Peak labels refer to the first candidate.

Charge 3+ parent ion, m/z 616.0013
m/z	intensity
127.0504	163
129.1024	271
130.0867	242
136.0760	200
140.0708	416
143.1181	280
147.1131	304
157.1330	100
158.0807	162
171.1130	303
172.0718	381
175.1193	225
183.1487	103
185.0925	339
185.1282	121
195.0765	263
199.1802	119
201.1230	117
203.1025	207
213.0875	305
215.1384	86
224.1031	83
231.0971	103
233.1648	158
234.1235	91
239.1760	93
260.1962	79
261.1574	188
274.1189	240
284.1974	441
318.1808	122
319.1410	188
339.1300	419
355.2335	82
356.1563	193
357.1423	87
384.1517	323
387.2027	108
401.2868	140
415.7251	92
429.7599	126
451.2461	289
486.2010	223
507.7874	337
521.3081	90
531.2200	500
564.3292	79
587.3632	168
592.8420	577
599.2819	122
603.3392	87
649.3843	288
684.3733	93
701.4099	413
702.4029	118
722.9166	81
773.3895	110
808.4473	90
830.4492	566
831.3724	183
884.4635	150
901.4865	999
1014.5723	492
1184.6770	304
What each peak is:
y(8)	901.4865
y(11)++	592.8420
y(7)	830.4492
b(5)-H2O	531.2200
y(9)	1014.5723
int. LGL	284.1974
y(6)	701.4099
int. GN	172.0718
y(9)++	507.7874
b(4)-H2O	384.1517
b(2)-H2O	213.0875
y(1)	147.1131
y(11)	1184.6770
int. LG	171.1130
y(8)++	451.2461
y(12)++	649.3843
int. LG-CO	143.1181
y(1)-H2O	129.1024
y(1)-NH3	130.0867
a(2)	203.1025
int. GNF	319.1410
y(2)	261.1574
y(5)	587.3632
y(8)-NH3	884.4635
int. FLG	318.1808
int. LA	185.1282
b(2)	231.0971
int. LA-CO	157.1330
y(6)-NH3	684.3733
y(7)++	415.7251
y(15)++	808.4473
int. GLLA	355.2335
y(13)++	722.9166
y(10)++	564.3292
Possible sequences:
- ETGNFLGLLAENGRLNK (0.99)
Mods: none
Elemental formula: C80H132N24O26
Calculated mass: 1844.9745 Da
Share of listed intensity explained: 66%
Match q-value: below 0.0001
Residues whose order the peaks leave open: E1-T2, G3-N4, G13-L15

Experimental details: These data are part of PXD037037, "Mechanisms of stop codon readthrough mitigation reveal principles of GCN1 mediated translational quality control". Organisms in this study: Caenorhabditis elegans and Homo sapiens. Proteins were subjected to digestion with trypsin. Spectra from Q Exactive HF, fragmentation method HCD.